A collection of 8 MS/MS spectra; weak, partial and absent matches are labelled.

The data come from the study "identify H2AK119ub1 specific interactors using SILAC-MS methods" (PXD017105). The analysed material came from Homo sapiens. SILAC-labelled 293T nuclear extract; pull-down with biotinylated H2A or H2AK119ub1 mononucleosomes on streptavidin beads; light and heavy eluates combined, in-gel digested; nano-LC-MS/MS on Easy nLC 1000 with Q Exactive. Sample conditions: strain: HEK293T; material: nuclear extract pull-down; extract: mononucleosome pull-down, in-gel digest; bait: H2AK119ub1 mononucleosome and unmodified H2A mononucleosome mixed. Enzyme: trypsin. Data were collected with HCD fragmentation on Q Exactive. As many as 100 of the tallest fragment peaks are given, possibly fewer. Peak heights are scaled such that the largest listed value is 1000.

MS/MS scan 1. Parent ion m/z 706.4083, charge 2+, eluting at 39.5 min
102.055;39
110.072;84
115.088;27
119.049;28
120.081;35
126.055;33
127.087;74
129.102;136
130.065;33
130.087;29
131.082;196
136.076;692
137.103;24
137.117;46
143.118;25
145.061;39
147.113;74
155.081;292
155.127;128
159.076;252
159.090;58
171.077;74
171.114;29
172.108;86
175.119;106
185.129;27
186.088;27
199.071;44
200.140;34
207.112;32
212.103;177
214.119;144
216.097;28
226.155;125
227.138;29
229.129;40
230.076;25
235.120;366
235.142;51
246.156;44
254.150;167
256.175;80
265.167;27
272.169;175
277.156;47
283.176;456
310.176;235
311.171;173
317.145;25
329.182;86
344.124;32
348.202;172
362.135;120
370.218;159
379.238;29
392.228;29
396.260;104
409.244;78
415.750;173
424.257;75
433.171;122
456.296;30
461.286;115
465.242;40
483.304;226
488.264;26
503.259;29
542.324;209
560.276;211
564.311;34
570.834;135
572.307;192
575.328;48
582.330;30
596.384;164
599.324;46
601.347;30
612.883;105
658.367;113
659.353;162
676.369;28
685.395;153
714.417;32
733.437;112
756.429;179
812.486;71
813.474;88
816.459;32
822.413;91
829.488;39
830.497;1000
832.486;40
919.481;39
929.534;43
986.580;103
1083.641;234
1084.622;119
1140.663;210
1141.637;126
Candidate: SALGPGVPHIINTK[Label:13C(6)15N(2)]
Match probability: 0.99
Chemical formula: C57[13C]6H106N16[15N]2O18
Explained intensity: 43%
Cleavages seen: 11 of 13
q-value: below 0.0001
Protein's organism: Homo sapiens
What each peak is: y1 155.127 | y2 256.175 | y3 370.218 | y4 483.304 | y5 596.384 | y6 733.437 | y7 830.497 | y7²⁺ 415.750 | y9 986.580 | y10 1083.641 | y10²⁺ 542.324 | y11 1140.663 | y11²⁺ 570.834 | b2 159.076 | b4 329.182 | b7 582.330 | y1-H2O 137.117 | y7-H2O 812.486 | y7-NH3 813.474 | b3-H2O 254.150 | b4-H2O 311.171 | b6-H2O 465.242 | b7-H2O 564.311 | a2 131.082 | int(GPG) 212.103 | int(PHI) 348.202 | int(PHII) 461.286 | int(PGVPH) 488.264 | int(PHIIN) 575.328 | int(PGVPHI) 601.347 | imm H 110.072

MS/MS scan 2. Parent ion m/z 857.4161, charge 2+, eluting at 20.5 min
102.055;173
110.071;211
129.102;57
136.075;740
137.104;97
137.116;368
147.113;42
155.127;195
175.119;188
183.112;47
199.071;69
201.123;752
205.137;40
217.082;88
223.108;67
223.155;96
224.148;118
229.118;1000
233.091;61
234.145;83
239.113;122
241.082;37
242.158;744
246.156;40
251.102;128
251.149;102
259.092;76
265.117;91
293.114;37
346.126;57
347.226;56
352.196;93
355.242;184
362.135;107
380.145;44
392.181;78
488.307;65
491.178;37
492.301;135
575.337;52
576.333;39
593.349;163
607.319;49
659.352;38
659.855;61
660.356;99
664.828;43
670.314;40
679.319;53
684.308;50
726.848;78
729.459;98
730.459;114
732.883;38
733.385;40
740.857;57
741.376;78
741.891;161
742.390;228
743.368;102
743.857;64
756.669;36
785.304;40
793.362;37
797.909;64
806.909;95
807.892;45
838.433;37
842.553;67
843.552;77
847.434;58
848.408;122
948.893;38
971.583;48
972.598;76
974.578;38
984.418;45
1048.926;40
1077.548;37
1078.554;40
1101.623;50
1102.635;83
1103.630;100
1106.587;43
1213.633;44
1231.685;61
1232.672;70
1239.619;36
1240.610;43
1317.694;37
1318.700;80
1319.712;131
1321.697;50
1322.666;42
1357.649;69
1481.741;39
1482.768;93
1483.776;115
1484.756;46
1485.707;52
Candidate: VEYSEEELKTHISK with a sodium ion in place of a proton (+21.982 Da); the site is not settled
Match probability: 0.90
Protein's organism: Homo sapiens
What each peak is: y1 147.113 | y2 234.145 | y3 347.226 | y9 1106.587 | y11 1322.666 | y12 1485.707 | y12²⁺ 743.368 | y13²⁺ 807.892 | b2 229.118 | b3 392.181 | b11²⁺ 684.308 | b12²⁺ 740.857 | y1-H2O 129.102 | a2 201.123 | precursor-H2O²⁺ 848.408 | int(THI) 352.196 | int(EYS-H2O) 362.135 | int(EYS) 380.145 | imm E 102.055 | imm H 110.071 | imm Y 136.075

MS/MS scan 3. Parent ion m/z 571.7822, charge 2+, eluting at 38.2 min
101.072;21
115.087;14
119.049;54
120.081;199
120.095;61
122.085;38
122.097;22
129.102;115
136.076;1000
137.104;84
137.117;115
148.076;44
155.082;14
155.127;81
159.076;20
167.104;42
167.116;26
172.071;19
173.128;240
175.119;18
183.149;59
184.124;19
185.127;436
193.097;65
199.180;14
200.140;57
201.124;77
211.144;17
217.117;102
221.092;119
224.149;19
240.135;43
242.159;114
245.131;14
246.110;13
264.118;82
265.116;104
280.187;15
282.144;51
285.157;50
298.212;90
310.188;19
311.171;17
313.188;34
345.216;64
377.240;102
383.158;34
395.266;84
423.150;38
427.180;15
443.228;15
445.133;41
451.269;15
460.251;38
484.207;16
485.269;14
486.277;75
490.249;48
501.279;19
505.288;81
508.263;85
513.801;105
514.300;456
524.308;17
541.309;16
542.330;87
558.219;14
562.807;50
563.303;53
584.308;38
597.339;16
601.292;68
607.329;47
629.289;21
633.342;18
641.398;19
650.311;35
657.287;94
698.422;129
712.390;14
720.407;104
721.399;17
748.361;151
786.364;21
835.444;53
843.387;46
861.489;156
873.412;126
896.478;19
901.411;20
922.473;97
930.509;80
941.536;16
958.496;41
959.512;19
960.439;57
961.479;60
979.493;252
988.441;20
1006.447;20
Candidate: SIVWNADDSK[Label:13C(6)15N(2)]
Match probability: 0.40
What each peak is: y1 155.127 | y2 242.159 | y6 657.287 | y7 843.387 | b2 201.124 | b4 486.277 | b7 786.364 | b8 901.411 | b9 988.441 | y1-H2O 137.117 | y2-H2O 224.149 | a2 173.128 | a8 873.412 | a9 960.439

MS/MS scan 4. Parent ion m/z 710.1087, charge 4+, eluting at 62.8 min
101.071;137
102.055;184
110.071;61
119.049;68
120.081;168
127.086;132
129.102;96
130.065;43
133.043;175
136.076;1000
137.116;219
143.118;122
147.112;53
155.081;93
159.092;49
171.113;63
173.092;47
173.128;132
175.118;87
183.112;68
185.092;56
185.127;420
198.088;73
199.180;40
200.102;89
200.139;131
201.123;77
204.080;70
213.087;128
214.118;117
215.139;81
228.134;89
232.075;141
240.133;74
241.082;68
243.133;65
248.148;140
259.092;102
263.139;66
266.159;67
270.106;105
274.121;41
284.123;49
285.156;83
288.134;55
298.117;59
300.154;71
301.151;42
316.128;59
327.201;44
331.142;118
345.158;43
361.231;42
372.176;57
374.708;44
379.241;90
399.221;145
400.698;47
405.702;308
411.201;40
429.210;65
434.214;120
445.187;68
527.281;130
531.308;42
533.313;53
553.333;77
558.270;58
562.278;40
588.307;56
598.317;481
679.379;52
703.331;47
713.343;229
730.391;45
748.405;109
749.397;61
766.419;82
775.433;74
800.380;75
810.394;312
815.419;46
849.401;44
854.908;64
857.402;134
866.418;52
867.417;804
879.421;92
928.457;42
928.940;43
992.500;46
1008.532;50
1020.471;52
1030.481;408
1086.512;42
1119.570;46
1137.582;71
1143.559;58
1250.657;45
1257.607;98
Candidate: EK[Label:13C(6)15N(2)]ITAQSIEELC[Carbamidomethyl]AVNLYGPDAQVDR[Label:13C(6)15N(4)]
Match probability: 0.99
Chemical formula: C108[13C]12H195N27[15N]6O43S
Explained intensity: 77%
Cleavages seen: 18 of 24
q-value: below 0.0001
Protein's organism: Homo sapiens
What each peak is: y1 185.127 | y2 300.154 | y3 399.221 | y4 527.281 | y5 598.317 | y6 713.343 | y7 810.394 | y7²⁺ 405.702 | y8 867.417 | y8²⁺ 434.214 | y9 1030.481 | y10 1143.559 | y11 1257.607 | b2 266.159 | b3 379.241 | b6 679.379 | b7 766.419 | b9 1008.532 | b10 1137.582 | b11 1250.657 | y8-H2O 849.401 | b2-H2O 248.148 | b3-H2O 361.231 | b5-H2O 533.313 | b7-H2O 748.405 | b7-NH3 749.397 | b7-H2O²⁺ 374.708 | b10-H2O 1119.570 | a1 102.055 | int(GP-CO) 127.086 | int(AV-CO) 143.118 | int(GP) 155.081 | int(AV) 171.113 | int(TA) 173.092 | int(SI-CO) 173.128 | int(SI-H2O) 183.112 | int(PD-CO) 185.092 | int(AQ) 200.102 | int(NL-CO) 200.139 | int(SI) 201.123 | int(C[Carbamidomethyl]A-CO) 204.080 | int(PD) 213.087 | int(VN) 214.118 | int(IT) 215.139 | int(NL) 228.134 | int(C[Carbamidomethyl]A) 232.075 | int(EE-H2O) 241.082 | int(IE) 243.133 | int(EE) 259.092 | int(GPD) 270.106 | int(LC[Carbamidomethyl]) 274.121 | int(PDA) 284.123 | int(AVN) 285.156 | int(TAQ) 301.151 | int(VNL) 327.201 | int(C[Carbamidomethyl]AV) 331.142 | int(LC[Carbamidomethyl]A) 345.158 | int(IEE) 372.176 | int(C[Carbamidomethyl]AVN) 445.187 | imm Q 101.071 | imm C(cam) 133.043 | imm Y 136.076

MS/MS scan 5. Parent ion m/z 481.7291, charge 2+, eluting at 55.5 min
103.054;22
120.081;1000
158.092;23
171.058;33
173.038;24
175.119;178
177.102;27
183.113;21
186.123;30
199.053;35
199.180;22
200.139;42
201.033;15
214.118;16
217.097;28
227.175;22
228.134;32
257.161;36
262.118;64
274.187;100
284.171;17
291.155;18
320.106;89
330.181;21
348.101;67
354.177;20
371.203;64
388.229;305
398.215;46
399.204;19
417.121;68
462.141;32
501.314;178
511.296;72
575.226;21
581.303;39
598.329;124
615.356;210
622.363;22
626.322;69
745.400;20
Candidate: C[Pyro-carbamidomethyl]GFNINVR
Match probability: 0.75
What each peak is: y1 175.119 | y2 274.187 | y3 388.229 | y4 501.314 | y5 615.356 | b2 201.033 | b3 348.101 | b4 462.141 | b5 575.226 | y1-NH3 158.092 | y2-NH3 257.161 | y3-NH3 371.203 | y5-NH3 598.329 | y6-NH3 745.400 | a2 173.038 | a3 320.106 | int(NV-CO) 186.123 | int(NI-CO) 200.139 | int(NV) 214.118 | int(NI) 228.134 | int(FN) 262.118 | imm F 120.081

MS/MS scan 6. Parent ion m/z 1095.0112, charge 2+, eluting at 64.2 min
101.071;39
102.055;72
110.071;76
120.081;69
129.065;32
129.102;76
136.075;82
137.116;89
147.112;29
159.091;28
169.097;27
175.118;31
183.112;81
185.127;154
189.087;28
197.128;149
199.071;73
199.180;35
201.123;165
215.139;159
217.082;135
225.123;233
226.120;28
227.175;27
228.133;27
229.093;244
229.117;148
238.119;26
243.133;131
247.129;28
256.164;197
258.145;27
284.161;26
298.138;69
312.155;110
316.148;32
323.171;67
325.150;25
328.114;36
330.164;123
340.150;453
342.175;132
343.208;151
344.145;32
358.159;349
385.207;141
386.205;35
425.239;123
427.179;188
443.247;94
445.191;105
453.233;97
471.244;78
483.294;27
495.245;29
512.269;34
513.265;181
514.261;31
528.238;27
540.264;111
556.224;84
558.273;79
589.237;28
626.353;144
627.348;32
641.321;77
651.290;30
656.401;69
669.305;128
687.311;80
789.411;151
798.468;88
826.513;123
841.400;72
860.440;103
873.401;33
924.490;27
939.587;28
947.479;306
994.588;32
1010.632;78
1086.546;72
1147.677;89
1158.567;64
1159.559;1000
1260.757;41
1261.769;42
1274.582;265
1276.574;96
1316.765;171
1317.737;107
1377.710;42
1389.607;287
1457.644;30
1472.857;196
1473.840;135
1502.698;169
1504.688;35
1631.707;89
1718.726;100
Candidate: ELDLSELDDPDSAYLQEAR[Label:13C(6)15N(4)]
Match probability: 0.99
Chemical formula: C86[13C]6H143N19[15N]4O38
Explained intensity: 60%
Cleavages seen: 16 of 18
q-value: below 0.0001
Protein's organism: Homo sapiens
What each peak is: y1 185.127 | y2 256.164 | y3 385.207 | y4 513.265 | y5 626.353 | y6 789.411 | y7 860.440 | y8 947.479 | y10 1159.559 | y11 1274.582 | y12 1389.607 | y13 1502.698 | b2 243.133 | b3 358.159 | b4 471.244 | b5 558.273 | b6 687.311 | b2-H2O 225.123 | b3-H2O 340.150 | b4-H2O 453.233 | b5-H2O 540.264 | b6-H2O 669.305 | a1 102.055 | a2 215.139 | a3 330.164 | a4 443.247 | int(LS-H2O) 183.112 | int(SE-CO) 189.087 | int(SE-H2O) 199.071 | int(LS) 201.123 | int(SE) 217.082 | int(LD) 229.117 | int(DLS-H2O) 298.138 | int(DLS) 316.148 | int(DDP) 328.114 | int(LDD) 344.145 | int(DLSE) 445.191 | imm Q 101.071 | imm Y 136.075

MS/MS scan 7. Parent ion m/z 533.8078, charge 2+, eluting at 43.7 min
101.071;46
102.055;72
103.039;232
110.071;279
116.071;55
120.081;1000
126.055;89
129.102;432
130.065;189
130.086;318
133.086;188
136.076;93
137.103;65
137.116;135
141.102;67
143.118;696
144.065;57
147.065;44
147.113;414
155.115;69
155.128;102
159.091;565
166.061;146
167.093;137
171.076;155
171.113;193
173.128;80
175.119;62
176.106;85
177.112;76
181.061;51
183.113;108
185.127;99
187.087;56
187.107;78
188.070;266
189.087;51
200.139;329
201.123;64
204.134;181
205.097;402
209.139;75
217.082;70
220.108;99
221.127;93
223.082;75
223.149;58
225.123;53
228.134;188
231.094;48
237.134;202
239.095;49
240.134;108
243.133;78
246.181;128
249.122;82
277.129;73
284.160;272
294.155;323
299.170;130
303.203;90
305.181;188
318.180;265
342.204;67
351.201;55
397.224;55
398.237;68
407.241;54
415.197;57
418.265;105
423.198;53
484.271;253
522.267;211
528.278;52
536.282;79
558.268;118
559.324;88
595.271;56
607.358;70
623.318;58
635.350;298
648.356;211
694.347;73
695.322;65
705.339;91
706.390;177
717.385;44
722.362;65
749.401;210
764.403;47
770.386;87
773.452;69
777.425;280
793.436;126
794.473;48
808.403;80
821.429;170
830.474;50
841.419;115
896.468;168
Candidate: VH[Carbamidomethyl]LDLWVK
Match probability: 0.55
Runners-up: VHLD[Carbamidomethyl]LWVK (0.20)
The peaks do not settle the modification site.
What each peak is under the best match: y1 147.113 | y2 246.181 | y6 773.452 | y7²⁺ 484.271 | b2 294.155 | b3 407.241 | b4 522.267 | b5 635.350 | b5²⁺ 318.180 | b6 821.429 | y1-H2O 129.102 | y1-NH3 130.086 | a5 607.358 | a6 793.436 | int(LDL) 342.204 | int(DLW) 415.197 | int(H[Carbamidomethyl]LD) 423.198 | int(LDLW) 528.278 | int(H[Carbamidomethyl]LDL) 536.282 | imm H 110.071 | imm W 159.091

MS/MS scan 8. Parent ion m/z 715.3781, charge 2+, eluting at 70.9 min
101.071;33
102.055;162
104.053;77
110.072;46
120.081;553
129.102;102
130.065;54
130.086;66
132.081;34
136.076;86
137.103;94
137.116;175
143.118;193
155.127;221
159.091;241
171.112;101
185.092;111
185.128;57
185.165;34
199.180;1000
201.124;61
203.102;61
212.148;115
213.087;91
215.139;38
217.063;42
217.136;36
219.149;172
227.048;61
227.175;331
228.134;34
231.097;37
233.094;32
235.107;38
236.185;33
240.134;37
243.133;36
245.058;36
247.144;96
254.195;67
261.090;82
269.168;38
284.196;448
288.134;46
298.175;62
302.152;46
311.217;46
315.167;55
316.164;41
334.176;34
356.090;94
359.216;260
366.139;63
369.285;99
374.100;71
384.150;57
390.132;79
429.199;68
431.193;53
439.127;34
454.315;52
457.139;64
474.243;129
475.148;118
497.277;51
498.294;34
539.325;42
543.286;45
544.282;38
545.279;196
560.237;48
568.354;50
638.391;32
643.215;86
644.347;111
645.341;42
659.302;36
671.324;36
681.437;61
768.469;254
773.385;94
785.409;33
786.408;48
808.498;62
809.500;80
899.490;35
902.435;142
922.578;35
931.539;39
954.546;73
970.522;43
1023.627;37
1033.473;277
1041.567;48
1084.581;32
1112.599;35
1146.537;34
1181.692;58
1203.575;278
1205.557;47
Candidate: IIGIMEEVADGFK[Label:13C(6)15N(2)]
Match probability: 0.99
Chemical formula: C58[13C]6H104N12[15N]2O20S
Explained intensity: 53%
Cleavages seen: 10 of 12
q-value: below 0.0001
Protein's organism: Homo sapiens
What each peak is: y1 155.127 | y3 359.216 | y4 474.243 | y5 545.279 | y6 644.347 | y7 773.385 | y8 902.435 | y9 1033.473 | y11 1203.575 | b2 227.175 | b3 284.196 | b7 786.408 | y1-H2O 137.116 | a2 199.180 | int(IG-CO) 143.118 | int(IG) 171.112 | int(ME-CO) 233.094 | int(ME) 261.090 | int(GIM) 302.152 | int(MEE) 390.132 | int(EEVA) 429.199 | int(GIME) 431.193 | imm E 102.055 | imm M 104.053 | imm F 120.081